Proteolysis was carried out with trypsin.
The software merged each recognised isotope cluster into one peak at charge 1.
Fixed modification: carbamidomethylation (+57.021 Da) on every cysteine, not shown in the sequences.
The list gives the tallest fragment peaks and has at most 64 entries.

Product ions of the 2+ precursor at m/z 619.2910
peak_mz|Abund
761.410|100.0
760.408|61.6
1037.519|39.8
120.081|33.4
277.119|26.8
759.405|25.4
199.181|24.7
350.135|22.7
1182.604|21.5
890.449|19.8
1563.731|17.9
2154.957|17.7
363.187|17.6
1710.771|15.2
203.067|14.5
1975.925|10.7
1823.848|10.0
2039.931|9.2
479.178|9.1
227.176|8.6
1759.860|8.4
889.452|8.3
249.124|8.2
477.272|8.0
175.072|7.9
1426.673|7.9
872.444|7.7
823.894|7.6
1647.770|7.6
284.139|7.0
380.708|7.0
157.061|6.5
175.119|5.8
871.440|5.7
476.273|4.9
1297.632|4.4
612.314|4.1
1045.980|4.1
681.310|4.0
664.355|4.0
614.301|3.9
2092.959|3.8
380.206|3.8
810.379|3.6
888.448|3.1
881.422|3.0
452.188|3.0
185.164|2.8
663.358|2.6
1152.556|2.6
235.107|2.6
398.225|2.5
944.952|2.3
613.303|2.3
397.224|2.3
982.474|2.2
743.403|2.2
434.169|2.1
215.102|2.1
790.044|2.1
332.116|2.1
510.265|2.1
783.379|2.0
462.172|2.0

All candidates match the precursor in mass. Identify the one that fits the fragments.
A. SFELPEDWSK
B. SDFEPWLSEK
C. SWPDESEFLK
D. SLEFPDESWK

B, sequence SDFEPWLSEK.

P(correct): 0.99
Explained peaks: 120.081 [imm. F], 175.072 [a2], 203.067 [b2], 350.135 [b3], 363.187 [y3], 380.206 [y6^2], 397.224 [int(PWL)], 476.273 [y4], 479.178 [b4], 613.303 [int(PWLSE)], 759.405 [y6], 888.448 [y7]